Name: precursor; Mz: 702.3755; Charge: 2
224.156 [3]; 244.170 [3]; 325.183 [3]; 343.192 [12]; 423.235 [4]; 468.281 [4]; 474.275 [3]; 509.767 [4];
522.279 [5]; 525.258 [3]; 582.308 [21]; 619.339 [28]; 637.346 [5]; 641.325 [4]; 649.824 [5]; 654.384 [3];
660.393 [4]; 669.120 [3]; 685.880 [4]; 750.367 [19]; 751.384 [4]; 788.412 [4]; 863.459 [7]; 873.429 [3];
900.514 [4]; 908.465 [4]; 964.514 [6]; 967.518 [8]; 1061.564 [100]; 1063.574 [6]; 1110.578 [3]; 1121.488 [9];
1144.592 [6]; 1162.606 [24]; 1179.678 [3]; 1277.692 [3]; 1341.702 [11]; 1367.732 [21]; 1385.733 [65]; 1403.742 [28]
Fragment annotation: y5 = 619.34; y6 = 750.37; y7 = 863.46; y8 = 964.51; y9 = 1061.56; y10 = 1162.61; b3 = 343.19; b6 = 654.38; y7-H2O++ = 423.24; y9-H2O++ = 522.28; y10-H2O = 1144.59; b3-H2O = 325.18; b6-NH3 = 637.35; b10-H2O = 1110.58; p = 1403.74
Candidates:
1. QLTPTLMPVFEK (very high, 99%)
Modifications: none
Precursor error: -11.8 ppm
Backbone bonds with an ion: 6 of 11
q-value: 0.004
Protein: Importin N-terminal domain-containing protein (PDIGIT_LOCUS5063, A0A9W4XKM9)
Residues: 1044-1055
Protein's organism: Periconia digitata

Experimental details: Sample species: Periconia digitata. Sample conditions: strain: Y3 (CNCM I-4278); material: mycelium. Cleavage enzyme: trypsin. Measured on timsTOF Pro.